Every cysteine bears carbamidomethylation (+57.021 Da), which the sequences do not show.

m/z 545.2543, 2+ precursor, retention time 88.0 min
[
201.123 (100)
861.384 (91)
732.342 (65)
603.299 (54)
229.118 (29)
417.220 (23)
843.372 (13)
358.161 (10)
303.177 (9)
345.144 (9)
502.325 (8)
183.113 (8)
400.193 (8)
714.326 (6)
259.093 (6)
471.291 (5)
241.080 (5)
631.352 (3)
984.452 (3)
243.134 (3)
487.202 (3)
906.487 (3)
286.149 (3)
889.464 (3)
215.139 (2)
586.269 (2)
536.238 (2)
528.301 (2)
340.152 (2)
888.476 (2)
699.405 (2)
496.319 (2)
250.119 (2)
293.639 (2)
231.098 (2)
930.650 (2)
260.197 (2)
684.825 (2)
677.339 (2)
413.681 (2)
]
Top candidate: DLEEWNQR, 0.85
Modifications: none
Monoisotopic mass: 1088.4887 Da
Mass error: +4.9 ppm
Explained intensity: 88%
Bond coverage: 5 of 7
Ion assignments: a2 201.123, internal-LE-CO 215.139, b2 229.118, internal-EE-CO 231.098, internal-EE-H2O 241.080, internal-LE 243.134, internal-EE 259.093, y2-NH3 286.149, y4-NH3 2+ 293.639, y2 303.177, b3-H2O 340.152, b3 358.161, y3-NH3 400.193, y3 417.220, b4 487.202, y4-NH3 586.269, y4 603.299, y5-H2O 714.326, y5 732.342, y6-H2O 843.372, y6 861.384

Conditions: Origin (species): Homo sapiens. Sample details: material: cell lysate tryptic digest; method: 1D RP UHPLC-MS/MS, 360 min gradient. Digestion enzyme: trypsin. Peptides were fragmented with HCD.